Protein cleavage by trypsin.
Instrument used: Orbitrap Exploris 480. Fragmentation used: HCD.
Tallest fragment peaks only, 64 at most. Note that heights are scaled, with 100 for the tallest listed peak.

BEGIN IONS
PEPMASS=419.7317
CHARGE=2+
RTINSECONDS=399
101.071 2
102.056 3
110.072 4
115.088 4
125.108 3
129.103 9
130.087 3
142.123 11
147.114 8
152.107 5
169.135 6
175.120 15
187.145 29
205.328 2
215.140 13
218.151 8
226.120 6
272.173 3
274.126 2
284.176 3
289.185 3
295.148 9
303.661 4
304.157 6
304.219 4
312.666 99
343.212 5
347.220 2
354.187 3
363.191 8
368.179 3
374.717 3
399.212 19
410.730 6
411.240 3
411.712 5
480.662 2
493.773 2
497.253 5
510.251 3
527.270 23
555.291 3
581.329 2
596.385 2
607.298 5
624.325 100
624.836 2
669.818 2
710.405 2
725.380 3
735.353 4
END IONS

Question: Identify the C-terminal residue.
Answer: That is arginine (R).

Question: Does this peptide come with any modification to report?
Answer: Negative.

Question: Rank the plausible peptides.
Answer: LTPQSHR
Certainty: 0.99
Alternatives: -

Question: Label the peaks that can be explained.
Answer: {"imm Q": 101.071, "imm H": 110.072, "y(1)": 175.120, "a(2)": 187.145, "b(2)": 215.140, "PQ internal": 226.120, "y(5)-H2O++": 303.661, "y(5)++": 312.666, "y(6)-H2O++": 354.187, "y(6)++": 363.191, "y(3)": 399.212, "p-H2O++": 410.730, "y(4)": 527.270, "y(5)-NH3": 607.298, "y(5)": 624.325}